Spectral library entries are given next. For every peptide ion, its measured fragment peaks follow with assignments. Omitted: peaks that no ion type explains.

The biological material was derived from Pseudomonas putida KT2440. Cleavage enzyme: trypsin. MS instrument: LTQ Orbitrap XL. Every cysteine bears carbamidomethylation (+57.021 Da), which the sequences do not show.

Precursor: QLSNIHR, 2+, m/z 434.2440
86.10; 16.8 (imm L/I)
110.07; 12.1 (imm H)
175.12; 72.9 (y1)
214.15; 34.9 (a2)
312.18; 32.7 (y2)
313.67; 26.4 (y5++)
425.24; 100.0 (precursor-H2O++)
425.73; 62.5 (precursor-NH3++)
539.30; 10.1 (y4)
626.33; 89.5 (y5)
Posterior probability: 95%